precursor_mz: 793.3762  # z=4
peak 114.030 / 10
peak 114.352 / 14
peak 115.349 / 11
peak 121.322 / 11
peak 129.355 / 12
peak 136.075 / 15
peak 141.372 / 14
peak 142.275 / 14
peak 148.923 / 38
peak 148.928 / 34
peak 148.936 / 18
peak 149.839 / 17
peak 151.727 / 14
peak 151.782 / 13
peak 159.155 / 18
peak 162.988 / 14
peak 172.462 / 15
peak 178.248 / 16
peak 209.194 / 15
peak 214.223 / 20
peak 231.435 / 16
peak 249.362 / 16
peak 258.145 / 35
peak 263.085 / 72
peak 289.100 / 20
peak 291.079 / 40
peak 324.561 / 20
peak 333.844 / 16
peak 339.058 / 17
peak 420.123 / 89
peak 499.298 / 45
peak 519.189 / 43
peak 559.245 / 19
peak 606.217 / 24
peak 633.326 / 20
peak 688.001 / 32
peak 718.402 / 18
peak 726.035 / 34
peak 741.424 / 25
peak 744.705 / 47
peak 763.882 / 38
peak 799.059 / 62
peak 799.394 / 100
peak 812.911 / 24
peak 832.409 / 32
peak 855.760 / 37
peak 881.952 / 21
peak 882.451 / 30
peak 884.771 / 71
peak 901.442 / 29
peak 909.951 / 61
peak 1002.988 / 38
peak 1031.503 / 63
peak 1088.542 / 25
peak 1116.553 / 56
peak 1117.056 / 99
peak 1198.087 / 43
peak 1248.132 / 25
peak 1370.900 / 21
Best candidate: C[Pyro-carbamidomethyl]FEVSAVYGLGWGHVFNHRDDLEPINR
Estimated confidence: 40%
Measured neutral mass: 3169.476 Da
Fragment annotation:
peak 114.030 / 10 none
peak 114.352 / 14 none
peak 115.349 / 11 none
peak 121.322 / 11 none
peak 129.355 / 12 none
peak 136.075 / 15 imm(Y)
peak 141.372 / 14 none
peak 142.275 / 14 none
peak 148.923 / 38 none
peak 148.928 / 34 none
peak 148.936 / 18 none
peak 149.839 / 17 none
peak 151.727 / 14 none
peak 151.782 / 13 none
peak 159.155 / 18 none
peak 162.988 / 14 none
peak 172.462 / 15 none
peak 178.248 / 16 none
peak 209.194 / 15 none
peak 214.223 / 20 none
peak 231.435 / 16 none
peak 249.362 / 16 none
peak 258.145 / 35 internal-VSA
peak 263.085 / 72 a2
peak 289.100 / 20 none
peak 291.079 / 40 b2
peak 324.561 / 20 none
peak 333.844 / 16 none
peak 339.058 / 17 none
peak 420.123 / 89 b3
peak 499.298 / 45 y4
peak 519.189 / 43 b4
peak 559.245 / 19 none
peak 606.217 / 24 b5
peak 633.326 / 20 none
peak 688.001 / 32 y17^3
peak 718.402 / 18 none
peak 726.035 / 34 none
peak 741.424 / 25 y6
peak 744.705 / 47 y19^3
peak 763.882 / 38 none
peak 799.059 / 62 y20^3
peak 799.394 / 100 y20^3 13C
peak 812.911 / 24 y13^2
peak 832.409 / 32 none
peak 855.760 / 37 y22^3
peak 881.952 / 21 none
peak 882.451 / 30 none
peak 884.771 / 71 y23^3
peak 901.442 / 29 y15-NH3^2
peak 909.951 / 61 y15^2
peak 1002.988 / 38 y16^2
peak 1031.503 / 63 y17^2
peak 1088.542 / 25 none
peak 1116.553 / 56 y19^2
peak 1117.056 / 99 y19^2 13C
peak 1198.087 / 43 y20^2
peak 1248.132 / 25 none
peak 1370.900 / 21 none

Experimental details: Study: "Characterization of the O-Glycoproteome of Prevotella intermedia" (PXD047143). Sample species: Prevotella intermedia ATCC 25611 = DSM 20706. The proteins underwent trypsin digestion. Tandem mass spectra were obtained on Orbitrap Fusion Lumos.